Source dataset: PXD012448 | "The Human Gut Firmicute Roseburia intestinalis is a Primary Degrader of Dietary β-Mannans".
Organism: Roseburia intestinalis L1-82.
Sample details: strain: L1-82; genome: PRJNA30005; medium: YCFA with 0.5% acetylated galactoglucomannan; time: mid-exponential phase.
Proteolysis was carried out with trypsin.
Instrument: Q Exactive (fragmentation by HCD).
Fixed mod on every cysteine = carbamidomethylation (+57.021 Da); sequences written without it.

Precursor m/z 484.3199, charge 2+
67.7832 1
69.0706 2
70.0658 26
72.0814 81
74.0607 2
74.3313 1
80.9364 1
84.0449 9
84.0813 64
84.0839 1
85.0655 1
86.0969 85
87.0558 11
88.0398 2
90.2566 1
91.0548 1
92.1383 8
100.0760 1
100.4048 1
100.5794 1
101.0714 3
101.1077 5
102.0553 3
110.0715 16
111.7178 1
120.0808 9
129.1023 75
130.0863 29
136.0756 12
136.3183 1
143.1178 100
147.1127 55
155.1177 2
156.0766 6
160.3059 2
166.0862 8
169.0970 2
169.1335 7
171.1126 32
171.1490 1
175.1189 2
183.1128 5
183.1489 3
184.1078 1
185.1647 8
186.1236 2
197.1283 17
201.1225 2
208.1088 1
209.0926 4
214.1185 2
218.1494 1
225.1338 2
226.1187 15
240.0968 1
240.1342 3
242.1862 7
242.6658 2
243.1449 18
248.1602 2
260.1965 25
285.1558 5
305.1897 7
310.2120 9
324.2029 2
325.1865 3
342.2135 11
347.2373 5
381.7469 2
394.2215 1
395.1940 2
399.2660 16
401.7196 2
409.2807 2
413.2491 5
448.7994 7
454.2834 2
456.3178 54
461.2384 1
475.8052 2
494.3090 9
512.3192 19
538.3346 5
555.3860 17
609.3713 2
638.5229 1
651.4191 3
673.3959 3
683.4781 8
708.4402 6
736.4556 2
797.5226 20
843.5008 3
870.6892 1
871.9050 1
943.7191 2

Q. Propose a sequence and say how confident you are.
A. AVNKVPVLK (secure)

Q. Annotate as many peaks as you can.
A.
- 70.0658: P immonium
- 72.0814: V immonium
- 84.0813: K-NH3 immonium
- 86.0969: L/I immonium
- 87.0558: N immonium
- 101.1077: K immonium
- 129.1023: y1-H2O
- 130.0863: y1-NH3
- 143.1178: a2
- 147.1127: y1
- 169.1335: internal VP-CO
- 171.1126: b2
- 186.1236: internal VN-CO
- 197.1283: internal VP
- 214.1185: internal VN
- 242.1862: y2-H2O
- 243.1449: internal NK
- 260.1965: y2
- 285.1558: b3
- 305.1897: b6++
- 310.2120: internal PVL
- 342.2135: internal VNK
- 399.2660: y7++
- 409.2807: internal VPVL
- 413.2491: b4
- 448.7994: y8++
- 456.3178: y4
- 475.8052: precursor-NH3++
- 494.3090: b5-H2O
- 512.3192: b5
- 555.3860: y5
- 609.3713: b6
- 683.4781: y6
- 708.4402: b7
- 797.5226: y7

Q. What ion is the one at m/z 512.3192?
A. The annotation at m/z 512.3192 is b5, which stands for the first 5 residues (AVNKV), charge 1+.

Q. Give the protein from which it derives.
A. Small ribosomal subunit protein uS4 (rpsD, C7GCX6), residues 2 to 10.

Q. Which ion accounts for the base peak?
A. m/z: 143.1178 | Ion: a2 | Description: the first 2 residues (AV), charge 1+, minus CO